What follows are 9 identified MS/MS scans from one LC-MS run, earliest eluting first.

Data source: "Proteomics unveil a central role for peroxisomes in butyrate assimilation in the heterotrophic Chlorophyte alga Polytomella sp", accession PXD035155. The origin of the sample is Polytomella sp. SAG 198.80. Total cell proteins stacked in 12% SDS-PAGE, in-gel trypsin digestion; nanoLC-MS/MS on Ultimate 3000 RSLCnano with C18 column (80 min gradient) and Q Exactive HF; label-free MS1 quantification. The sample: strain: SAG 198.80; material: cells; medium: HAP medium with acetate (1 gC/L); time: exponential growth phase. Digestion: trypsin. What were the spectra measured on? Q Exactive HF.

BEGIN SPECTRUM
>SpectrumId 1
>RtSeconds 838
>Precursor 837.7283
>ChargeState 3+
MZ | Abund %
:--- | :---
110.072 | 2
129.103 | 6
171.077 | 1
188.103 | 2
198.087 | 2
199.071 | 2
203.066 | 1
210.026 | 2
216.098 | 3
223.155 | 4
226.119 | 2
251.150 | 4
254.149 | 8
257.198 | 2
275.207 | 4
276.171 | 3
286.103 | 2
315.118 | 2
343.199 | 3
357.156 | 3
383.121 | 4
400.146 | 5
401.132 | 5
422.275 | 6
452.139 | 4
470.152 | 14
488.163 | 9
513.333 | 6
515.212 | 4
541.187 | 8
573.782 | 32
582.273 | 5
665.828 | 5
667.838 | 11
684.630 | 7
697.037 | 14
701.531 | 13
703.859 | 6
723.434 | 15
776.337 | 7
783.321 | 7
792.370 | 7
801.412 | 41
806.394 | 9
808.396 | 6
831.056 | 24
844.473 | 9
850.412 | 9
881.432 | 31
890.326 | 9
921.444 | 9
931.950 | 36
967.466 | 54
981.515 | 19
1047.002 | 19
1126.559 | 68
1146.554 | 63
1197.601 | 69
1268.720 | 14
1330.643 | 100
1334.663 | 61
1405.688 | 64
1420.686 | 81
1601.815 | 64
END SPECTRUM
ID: QSSDSAATC[Carbamidomethyl]PVAHASSNDTSLFKK isolated at M+2
Confidence: confident
Peaks accounted for: 110.07 immonium H, 129.10 y1-H2O, 188.10 a2, 198.09 b2-H2O, 199.07 b2-NH3, 203.07 SD internal, 216.10 b2, 275.21 y2, 276.17 FK internal, 286.10 b3-NH3, 357.16 C[Carbamidomethyl]PV internal, 400.15 b4-H2O, 401.13 b4-NH3, 422.28 y3, 488.16 b5-NH3, 667.84 y12++, 723.43 y6, 801.41 y15++, 831.06 parent-H2O+++, 881.43 y16++, 890.33 b9-H2O, 931.95 y17++, 967.47 y18++, 1126.56 y10, 1197.60 y11, 1334.66 y12, 1405.69 y13, 1601.82 y15

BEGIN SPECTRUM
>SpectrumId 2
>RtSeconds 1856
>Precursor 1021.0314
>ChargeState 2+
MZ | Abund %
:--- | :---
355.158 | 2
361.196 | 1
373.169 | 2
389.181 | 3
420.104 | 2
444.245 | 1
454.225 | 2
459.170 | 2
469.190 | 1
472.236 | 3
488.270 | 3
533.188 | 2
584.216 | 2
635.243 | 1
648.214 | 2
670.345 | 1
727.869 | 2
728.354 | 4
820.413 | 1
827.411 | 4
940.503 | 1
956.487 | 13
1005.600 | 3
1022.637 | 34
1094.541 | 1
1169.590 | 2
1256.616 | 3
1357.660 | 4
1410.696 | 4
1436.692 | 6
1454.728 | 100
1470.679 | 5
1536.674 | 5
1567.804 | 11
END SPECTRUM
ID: AATEVIPTSTQIVHTEWR isolated at M+2
Confidence: confident
Peaks accounted for: 355.16 b4-H2O, 361.20 y2, 373.17 b4, 444.25 a5, 454.23 b5-H2O, 472.24 b5, 670.35 y11-H2O++, 727.87 y12++, 728.35 y5, 827.41 y6, 940.50 y7, 1169.59 y9, 1256.62 y10, 1357.66 y11, 1436.69 y12-H2O, 1454.73 y12, 1567.80 y13

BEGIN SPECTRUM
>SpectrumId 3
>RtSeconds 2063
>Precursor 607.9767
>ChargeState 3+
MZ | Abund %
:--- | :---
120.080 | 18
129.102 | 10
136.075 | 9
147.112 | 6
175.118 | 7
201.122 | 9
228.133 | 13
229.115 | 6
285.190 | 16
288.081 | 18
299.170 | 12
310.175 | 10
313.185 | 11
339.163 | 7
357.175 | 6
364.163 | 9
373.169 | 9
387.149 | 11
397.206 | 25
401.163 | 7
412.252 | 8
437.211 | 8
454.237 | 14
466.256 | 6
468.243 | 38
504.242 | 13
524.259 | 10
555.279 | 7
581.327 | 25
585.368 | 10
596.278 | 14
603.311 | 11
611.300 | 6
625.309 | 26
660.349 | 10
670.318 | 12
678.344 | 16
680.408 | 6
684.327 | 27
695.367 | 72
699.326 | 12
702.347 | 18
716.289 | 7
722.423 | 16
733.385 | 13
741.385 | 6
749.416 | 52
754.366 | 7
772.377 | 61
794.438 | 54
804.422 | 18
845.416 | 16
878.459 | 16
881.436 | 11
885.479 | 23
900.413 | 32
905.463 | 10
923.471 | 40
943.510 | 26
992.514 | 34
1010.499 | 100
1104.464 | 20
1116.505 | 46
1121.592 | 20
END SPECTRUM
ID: AGAIVN[Deamidated]GDISEVNLASYK
Confidence: fairly confident
Peaks accounted for: 129.10 y1-H2O, 136.08 immonium Y, 147.11 y1, 201.12 IS internal, 228.13 NL internal, 229.12 DI internal, 285.19 a4, 288.08 N[Deamidated]GD internal, 299.17 NLA internal, 310.18 y2, 313.19 b4, 373.17 GDIS internal, 387.15 VN[Deamidated]GD internal, 397.21 y3, 401.16 N[Deamidated]GDI internal, 412.25 b5, 468.24 y4, 581.33 y5, 611.30 y11-NH3++, 678.34 y6-NH3, 695.37 y6, 699.33 b8, 794.44 y7, 881.44 b10-H2O, 905.46 y8-H2O, 923.47 y8, 1010.50 y9

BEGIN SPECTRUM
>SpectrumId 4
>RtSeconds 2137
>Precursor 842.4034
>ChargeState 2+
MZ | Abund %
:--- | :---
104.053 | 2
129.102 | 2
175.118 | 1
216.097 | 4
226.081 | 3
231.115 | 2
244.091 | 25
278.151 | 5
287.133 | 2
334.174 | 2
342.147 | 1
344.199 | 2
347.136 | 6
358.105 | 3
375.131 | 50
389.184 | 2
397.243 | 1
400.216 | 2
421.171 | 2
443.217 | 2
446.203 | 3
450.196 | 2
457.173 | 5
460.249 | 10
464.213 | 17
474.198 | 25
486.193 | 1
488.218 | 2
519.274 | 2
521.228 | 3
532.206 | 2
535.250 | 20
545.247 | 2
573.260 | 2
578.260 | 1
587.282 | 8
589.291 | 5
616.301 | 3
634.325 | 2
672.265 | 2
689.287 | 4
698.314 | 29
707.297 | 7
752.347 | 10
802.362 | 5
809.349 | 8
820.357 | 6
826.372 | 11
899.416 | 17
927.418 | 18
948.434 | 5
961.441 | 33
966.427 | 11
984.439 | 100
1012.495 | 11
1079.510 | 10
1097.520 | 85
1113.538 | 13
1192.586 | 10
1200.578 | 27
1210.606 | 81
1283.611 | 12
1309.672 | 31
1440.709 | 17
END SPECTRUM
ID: GYIM[Oxidation]STLFYEPSTR isolated at M+3
Confidence: fairly confident
Peaks accounted for: 104.05 immonium M, 175.12 y1, 334.17 b3, 443.22 y4-NH3, 460.25 y4, 589.29 y5, 752.35 y6, 899.42 y7, 1012.50 y8, 1113.54 y9, 1200.58 y10, 1283.61 y11-CH4SO

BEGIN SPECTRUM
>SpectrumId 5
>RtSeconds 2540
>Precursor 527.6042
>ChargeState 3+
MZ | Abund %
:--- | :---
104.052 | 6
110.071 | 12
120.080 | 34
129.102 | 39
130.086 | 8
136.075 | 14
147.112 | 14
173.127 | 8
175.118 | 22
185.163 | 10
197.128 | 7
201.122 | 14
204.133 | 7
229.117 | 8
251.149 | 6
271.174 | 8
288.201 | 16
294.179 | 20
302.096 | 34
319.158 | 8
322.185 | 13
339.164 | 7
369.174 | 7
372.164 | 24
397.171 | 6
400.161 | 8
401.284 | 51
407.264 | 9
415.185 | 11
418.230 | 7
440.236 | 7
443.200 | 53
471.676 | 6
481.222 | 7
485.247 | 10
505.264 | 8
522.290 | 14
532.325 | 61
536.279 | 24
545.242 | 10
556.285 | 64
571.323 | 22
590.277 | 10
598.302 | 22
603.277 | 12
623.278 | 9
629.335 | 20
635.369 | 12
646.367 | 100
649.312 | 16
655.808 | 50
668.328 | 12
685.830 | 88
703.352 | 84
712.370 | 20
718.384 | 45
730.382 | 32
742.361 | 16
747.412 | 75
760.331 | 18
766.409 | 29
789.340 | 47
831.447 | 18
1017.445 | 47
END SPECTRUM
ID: GVIDGEDKMIDLFK isolated at M+1
Confidence: confident
Peaks accounted for: 104.05 immonium M, 120.08 immonium F, 129.10 a2, 130.09 y1-NH3, 147.11 y1, 204.13 y3++, 294.18 y2, 302.10 DGE internal, 407.26 y3, 505.26 y8++, 522.29 y4, 598.30 y10++, 635.37 y5, 655.81 y11++, 703.35 y12-H2O++, 712.37 y12++, 766.41 y6

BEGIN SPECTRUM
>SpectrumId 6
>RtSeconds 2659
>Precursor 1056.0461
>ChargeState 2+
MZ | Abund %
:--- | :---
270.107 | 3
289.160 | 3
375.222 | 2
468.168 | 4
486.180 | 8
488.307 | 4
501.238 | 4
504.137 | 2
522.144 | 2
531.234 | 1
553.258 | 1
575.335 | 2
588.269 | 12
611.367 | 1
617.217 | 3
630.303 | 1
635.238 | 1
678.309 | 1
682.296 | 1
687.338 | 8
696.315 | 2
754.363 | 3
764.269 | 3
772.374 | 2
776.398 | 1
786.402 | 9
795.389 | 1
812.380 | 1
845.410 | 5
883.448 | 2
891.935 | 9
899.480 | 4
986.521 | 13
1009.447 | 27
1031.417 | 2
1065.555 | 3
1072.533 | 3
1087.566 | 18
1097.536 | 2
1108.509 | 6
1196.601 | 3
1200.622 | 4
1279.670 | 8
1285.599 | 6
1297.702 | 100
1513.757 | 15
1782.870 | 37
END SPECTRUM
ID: LTIPGDSEPITSLVVSPDNR isolated at M+1
Confidence: confident
Peaks accounted for: 270.11 PGD internal, 289.16 y2, 486.18 PGDSE internal, 501.24 y4, 588.27 y5, 687.34 y6, 786.40 y7, 795.39 b8-H2O, 891.94 y17++, 899.48 y8, 986.52 y9, 1087.57 y10, 1297.70 y12, 1513.76 y14, 1782.87 y17

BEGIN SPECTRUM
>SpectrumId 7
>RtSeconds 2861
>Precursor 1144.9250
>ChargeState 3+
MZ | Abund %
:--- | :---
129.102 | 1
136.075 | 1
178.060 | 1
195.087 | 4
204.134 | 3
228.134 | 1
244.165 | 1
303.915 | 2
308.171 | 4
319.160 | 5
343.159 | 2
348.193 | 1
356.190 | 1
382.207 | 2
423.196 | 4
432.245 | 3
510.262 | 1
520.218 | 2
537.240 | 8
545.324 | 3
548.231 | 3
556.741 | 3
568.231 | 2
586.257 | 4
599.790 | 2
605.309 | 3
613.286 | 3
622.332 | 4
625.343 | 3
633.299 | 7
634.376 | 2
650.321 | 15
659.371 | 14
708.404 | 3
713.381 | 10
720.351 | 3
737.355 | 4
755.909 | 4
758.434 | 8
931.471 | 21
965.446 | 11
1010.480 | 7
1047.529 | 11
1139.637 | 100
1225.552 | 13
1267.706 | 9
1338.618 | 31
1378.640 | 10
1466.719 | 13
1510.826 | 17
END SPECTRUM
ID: GHLDNISNNM[Oxidation]LIGAINIDNEKPNAVVNLLN[Deamidated]GK isolated at M+1
Confidence: fairly confident
Peaks accounted for: 129.10 y1-H2O, 195.09 b2, 204.13 y2, 228.13 NI internal, 308.17 b3, 319.16 y3, 343.16 LDN internal, 356.19 GAIN internal, 382.21 PNAV internal, 423.20 b4, 432.25 y4, 520.22 b5-NH3, 537.24 b5, 545.32 y5, 548.23 b10-NH3++, 556.74 b10++, 613.29 b11++, 622.33 a6, 633.30 b6-NH3, 634.38 y12++, 650.32 b6, 659.37 y6, 737.36 b7, 755.91 y14++, 758.43 y7, 965.45 b9, 1139.64 y11, 1225.55 b11, 1378.64 b13-NH3, 1466.72 b14, 1510.83 y14

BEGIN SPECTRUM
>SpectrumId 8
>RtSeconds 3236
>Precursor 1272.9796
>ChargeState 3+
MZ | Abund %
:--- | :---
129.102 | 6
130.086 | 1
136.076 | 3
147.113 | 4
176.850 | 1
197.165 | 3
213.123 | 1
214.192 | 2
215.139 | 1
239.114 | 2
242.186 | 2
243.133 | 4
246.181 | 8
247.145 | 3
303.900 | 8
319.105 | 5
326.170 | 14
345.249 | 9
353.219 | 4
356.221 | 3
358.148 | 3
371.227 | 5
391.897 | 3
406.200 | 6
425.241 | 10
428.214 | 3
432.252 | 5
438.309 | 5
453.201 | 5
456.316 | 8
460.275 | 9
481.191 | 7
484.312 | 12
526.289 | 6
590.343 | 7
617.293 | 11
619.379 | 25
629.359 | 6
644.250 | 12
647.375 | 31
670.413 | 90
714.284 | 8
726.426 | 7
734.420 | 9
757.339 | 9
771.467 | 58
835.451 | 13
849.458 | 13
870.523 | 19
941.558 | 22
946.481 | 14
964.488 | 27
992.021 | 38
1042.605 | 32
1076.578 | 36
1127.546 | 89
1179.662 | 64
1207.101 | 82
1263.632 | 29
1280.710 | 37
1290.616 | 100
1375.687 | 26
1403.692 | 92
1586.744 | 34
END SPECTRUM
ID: KIELYSTEYYITC[Carbamidomethyl]GLGGVASC[Carbamidomethyl]GLTHTAVTPLDVVK isolated at M+1
Confidence: confident
Peaks accounted for: 129.10 y1-H2O, 130.09 y1-NH3, 136.08 immonium Y, 147.11 y1, 214.19 a2, 215.14 IT internal, 239.11 TH internal, 242.19 b2, 243.13 IE internal, 246.18 y2, 319.11 TC[Carbamidomethyl]G internal, 326.17 PLD internal, 345.25 y3, 353.22 b3-H2O, 371.23 b3, 425.24 PLDV internal, 456.32 a4, 460.28 y4, 481.19 YSTE internal, 484.31 b4, 590.34 y11++, 619.38 a5, 629.36 b5-H2O, 647.38 b5, 670.41 y6, 734.42 b6, 771.47 y7, 835.45 b7, 849.46 y16++, 870.52 y8, 941.56 y9, 946.48 b8-H2O, 964.49 b8, 1042.61 y10, 1076.58 y22++, 1127.55 b9, 1179.66 y11, 1207.10 y24++, 1263.63 y25++, 1280.71 y12, 1290.62 b10, 1403.69 b11

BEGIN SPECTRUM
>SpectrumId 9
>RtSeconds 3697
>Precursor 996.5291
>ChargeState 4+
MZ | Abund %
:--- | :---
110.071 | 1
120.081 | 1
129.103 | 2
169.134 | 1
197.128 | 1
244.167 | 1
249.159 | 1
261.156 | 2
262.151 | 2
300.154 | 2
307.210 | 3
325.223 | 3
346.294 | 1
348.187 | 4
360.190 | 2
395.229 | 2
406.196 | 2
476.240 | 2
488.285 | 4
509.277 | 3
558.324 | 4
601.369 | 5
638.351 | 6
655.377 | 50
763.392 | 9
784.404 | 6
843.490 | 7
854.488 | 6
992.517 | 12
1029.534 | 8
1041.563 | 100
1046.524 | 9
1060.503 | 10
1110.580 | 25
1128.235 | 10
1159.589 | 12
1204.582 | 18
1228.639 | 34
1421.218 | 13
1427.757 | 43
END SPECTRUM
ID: KPVYIEISC[Carbamidomethyl]NIADLFHPSFVRPAVPFSIEPPLSNK isolated at M+1
Confidence: fairly confident
Peaks accounted for: 110.07 immonium H, 120.08 immonium F, 129.10 y1-H2O, 169.13 PV-CO internal, 197.13 PV internal, 261.16 y2, 300.15 IAD internal, 307.21 b3-H2O, 325.22 b3, 348.19 y3, 360.19 PVY internal, 395.23 PPLS internal, 406.20 YIE internal, 488.29 b4, 558.32 y5, 601.37 b5, 638.35 y6-NH3, 655.38 y6, 843.49 b7, 1041.56 y19++